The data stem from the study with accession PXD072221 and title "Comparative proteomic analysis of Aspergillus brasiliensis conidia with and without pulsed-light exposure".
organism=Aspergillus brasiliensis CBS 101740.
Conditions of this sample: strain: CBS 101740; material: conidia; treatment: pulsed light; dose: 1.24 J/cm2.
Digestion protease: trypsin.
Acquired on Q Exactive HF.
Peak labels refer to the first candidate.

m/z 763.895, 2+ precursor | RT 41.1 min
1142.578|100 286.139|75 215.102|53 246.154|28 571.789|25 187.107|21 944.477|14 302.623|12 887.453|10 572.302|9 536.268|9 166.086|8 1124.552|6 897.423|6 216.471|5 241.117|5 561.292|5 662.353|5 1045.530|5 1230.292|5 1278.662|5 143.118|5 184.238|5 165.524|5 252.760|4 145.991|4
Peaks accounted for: y2 +AR 246.154, y5 +TVD 561.292, y6 +T 662.353, y8 +PQ 887.453, y9 +G 944.477, y10 +T 1045.530, y11 +P 1142.578, y11²⁺ 571.789, b2 +DV 215.102, b3 +A 286.139, y11-H2O 1124.552, a2 187.107
What it could be:
#1 DVAVPTGPQTTVDAR - 99%
Cleavages seen: 9 of 14 | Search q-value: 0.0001 | Taxon: Aspergillus brasiliensis | Observed mass: 1525.775 Da | Order not shown by the fragments: D1-V2, P8-Q9, T11-D13, A14-R15